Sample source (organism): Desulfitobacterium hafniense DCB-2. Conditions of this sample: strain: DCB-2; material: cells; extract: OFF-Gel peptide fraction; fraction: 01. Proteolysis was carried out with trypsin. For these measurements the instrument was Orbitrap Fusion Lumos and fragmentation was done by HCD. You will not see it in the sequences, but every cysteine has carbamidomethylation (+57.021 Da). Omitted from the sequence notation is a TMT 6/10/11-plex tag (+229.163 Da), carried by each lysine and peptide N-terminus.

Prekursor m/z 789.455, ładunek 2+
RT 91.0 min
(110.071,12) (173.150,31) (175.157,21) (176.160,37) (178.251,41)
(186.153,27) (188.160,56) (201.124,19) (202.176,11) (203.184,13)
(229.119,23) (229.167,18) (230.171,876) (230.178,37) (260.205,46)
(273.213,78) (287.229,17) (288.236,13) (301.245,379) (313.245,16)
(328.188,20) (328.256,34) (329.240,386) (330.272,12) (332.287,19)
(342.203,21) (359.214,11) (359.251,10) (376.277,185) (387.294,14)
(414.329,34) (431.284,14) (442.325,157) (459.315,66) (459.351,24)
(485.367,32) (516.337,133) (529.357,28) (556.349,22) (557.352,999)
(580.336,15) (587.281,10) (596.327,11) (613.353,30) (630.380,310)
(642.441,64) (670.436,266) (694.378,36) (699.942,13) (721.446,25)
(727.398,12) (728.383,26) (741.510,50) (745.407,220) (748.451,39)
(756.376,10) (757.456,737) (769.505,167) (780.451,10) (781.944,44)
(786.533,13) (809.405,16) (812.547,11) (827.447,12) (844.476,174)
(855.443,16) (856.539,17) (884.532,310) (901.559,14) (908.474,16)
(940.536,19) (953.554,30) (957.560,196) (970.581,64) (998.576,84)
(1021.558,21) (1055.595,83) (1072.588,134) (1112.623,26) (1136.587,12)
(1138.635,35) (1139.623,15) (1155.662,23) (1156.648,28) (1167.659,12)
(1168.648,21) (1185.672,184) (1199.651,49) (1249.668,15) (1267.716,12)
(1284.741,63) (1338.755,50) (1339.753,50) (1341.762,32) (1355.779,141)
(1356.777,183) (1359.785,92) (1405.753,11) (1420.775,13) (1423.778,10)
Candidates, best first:
  VLDIVDNGM(ox)K (0.99)
Modified residues: oxidation on M9; Molecular formula: C63[13C]8H122N14[15N]2O21S; Share of listed intensity explained: 78%; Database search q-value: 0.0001; Source protein: Carboxynorspermidine decarboxylase (Dhaf_1556, B8FP81); Residues: 253-262; Taxon: Desulfitobacterium hafniense; Precursor neutral mass: 1576.895 Da
Peaks accounted for: cleaved tag at 230.171; a1 at 301.245; internal DIV at 328.188; b1 at 329.240; internal LDI at 342.203; y1-NH3 at 359.251; y1 at 376.277; a2 at 414.329; b2 at 442.325; y2-CH4SO at 459.315; y3-CH4SO at 516.337; a3 at 529.357; b3 at 557.352; y3 at 580.336; y4-CH4SO at 630.380; a4 at 642.441; b4 at 670.436; y4 at 694.378; a5 at 741.510; y5-CH4SO at 745.407; prec-CH4SO²⁺ at 757.456; b5 at 769.505; prec-H2O²⁺ at 780.451; y5 at 809.405; y6-CH4SO at 844.476; a6 at 856.539; b6 at 884.532; y6 at 908.474; y7-CH4SO at 957.560; a7 at 970.581; b7 at 998.576; y7 at 1021.558; b8 at 1055.595; y8-CH4SO at 1072.588; y8 at 1136.587; b9-CH4SO at 1138.635; y9-CH4SO at 1185.672; y9 at 1249.668